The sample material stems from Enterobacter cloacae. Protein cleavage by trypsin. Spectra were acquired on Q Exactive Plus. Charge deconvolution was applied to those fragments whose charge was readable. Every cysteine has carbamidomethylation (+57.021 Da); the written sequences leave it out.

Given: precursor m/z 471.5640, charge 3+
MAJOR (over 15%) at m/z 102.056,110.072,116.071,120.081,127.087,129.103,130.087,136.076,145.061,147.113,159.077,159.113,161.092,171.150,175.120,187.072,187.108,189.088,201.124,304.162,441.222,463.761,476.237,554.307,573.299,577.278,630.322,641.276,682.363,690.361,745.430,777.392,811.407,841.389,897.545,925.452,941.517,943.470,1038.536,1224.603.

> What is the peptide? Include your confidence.
TSGELNEQLHER
Conf.: 0.99

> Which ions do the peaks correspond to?
imm. E	102.056
imm. H	110.072
a2	161.092
y1	175.120
b2	189.088
y2	304.162
y3	441.222
y4	554.307
y5	682.363
y6	811.407
y7	925.452
y8	1038.536
y10	1224.603

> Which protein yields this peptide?
Thiol:disulfide oxidoreductase (WP5S18C02_41920, A0A6S5JQI6), residues 262 to 273 (not unique: other genes encoding it, 4).

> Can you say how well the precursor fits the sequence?
Calculated m/z 471.5637 implies an error of +0.7 ppm.

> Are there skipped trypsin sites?
Missed sites: 0.

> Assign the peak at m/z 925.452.
What appears at m/z 925.452 is y7, namely the last 7 residues (NEQLHER), charge 1+.